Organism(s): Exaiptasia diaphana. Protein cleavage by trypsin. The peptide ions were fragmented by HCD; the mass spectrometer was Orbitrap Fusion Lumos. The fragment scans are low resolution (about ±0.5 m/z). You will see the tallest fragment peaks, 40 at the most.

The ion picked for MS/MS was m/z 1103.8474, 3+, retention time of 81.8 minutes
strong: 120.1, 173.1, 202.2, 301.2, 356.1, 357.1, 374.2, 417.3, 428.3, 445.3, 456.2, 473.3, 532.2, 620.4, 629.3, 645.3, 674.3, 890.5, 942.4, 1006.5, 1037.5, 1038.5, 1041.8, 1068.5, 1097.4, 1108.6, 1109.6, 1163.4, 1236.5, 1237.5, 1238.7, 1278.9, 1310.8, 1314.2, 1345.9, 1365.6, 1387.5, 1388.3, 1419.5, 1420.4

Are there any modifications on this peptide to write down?
Yes. Modification list: oxidation on M8.

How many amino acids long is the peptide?
Residue count: 28.

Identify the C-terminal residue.
Arginine (R)

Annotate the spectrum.
ion	m/z
y3	417.3
y4	532.2
y5	645.3
y7	890.5
y8	1037.5
y9	1108.6
y10	1237.5
y11	1365.6
y15++	942.4
y17++	1041.8
y19++	1163.4
y20++	1236.5
y22++	1345.9
y23++	1419.5
b2	173.1
b4	374.2
b5	473.3
b6	620.4
b5-NH3	456.2
b7-NH3	674.3
immonium F	120.1
y9 isotope	1109.6
y10 isotope	1238.7

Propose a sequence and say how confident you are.
ATSNVFAM[Oxidation]FDQAQIQEFKEAFNMIDQNR
Probability: 99%

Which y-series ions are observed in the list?
y3, y4, y5, y7, y8, y9, y10, y11, y15, y17, y19, y20, y22 and y23.

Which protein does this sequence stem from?
EF-hand domain-containing protein (A0A913XN05), residues 18 to 45 (not unique: other genes encoding it, 1).